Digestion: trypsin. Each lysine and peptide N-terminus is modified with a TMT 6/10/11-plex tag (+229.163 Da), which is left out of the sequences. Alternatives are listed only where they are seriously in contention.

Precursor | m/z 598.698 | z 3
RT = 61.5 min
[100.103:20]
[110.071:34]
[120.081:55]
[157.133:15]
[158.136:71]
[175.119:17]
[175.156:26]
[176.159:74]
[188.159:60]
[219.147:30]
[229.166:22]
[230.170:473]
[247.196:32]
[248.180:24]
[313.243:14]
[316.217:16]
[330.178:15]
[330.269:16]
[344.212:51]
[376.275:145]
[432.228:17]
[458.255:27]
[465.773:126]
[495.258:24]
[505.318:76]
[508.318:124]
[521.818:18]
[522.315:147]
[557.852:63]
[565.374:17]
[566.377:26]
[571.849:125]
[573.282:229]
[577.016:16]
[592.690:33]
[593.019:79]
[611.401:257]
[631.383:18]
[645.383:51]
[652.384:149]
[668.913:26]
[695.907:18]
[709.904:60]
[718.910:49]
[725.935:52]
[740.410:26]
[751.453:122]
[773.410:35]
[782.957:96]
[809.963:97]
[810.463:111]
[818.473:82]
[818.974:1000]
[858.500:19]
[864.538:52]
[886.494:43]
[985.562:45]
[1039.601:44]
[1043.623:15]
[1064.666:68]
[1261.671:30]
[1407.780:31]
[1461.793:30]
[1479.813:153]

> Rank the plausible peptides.
NNDKIVFEK
Reliability: 99%
Other possibilities: nothing close

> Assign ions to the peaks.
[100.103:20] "?"
[110.071:34] "?"
[120.081:55] "imm(F)"
[157.133:15] "?"
[158.136:71] "?"
[175.119:17] "?"
[175.156:26] "?"
[176.159:74] "?"
[188.159:60] "?"
[219.147:30] "?"
[229.166:22] "?"
[230.170:473] "tag ion"
[247.196:32] "?"
[248.180:24] "?"
[313.243:14] "?"
[316.217:16] "a1"
[330.178:15] "?"
[330.269:16] "?"
[344.212:51] "b1"
[376.275:145] "y1"
[432.228:17] "?"
[458.255:27] "b2"
[465.773:126] "b4++"
[495.258:24] "?"
[505.318:76] "y2"
[508.318:124] "?"
[521.818:18] "?"
[522.315:147] "b5++"
[557.852:63] "?"
[565.374:17] "?"
[566.377:26] "?"
[571.849:125] "b6++"
[573.282:229] "b3"
[577.016:16] "?"
[592.690:33] "prec-H2O+++"
[593.019:79] "prec-NH3+++"
[611.401:257] "y6++"
[631.383:18] "?"
[645.383:51] "b7++"
[652.384:149] "y3"
[668.913:26] "y7++"
[695.907:18] "?"
[709.904:60] "b8++"
[718.910:49] "?"
[725.935:52] "y8++"
[740.410:26] "?"
[751.453:122] "y4"
[773.410:35] "?"
[782.957:96] "?"
[809.963:97] "?"
[810.463:111] "?"
[818.473:82] "?"
[818.974:1000] "?"
[858.500:19] "?"
[864.538:52] "y5"
[886.494:43] "?"
[985.562:45] "?"
[1039.601:44] "?"
[1043.623:15] "b5"
[1064.666:68] "?"
[1261.671:30] "?"
[1407.780:31] "?"
[1461.793:30] "?"
[1479.813:153] "?"

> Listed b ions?
b1, b2, b3, b4, b5, b6, b7 and b8.

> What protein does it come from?
DnaJ protein, putative (PF3D7_0629200, C6KTC7), residues 257 to 265.

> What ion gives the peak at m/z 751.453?
m/z 751.453 = y4; the last 4 residues (VFEK), charge 1+.

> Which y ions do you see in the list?
y1, y2, y3, y4, y5, y6, y7 and y8.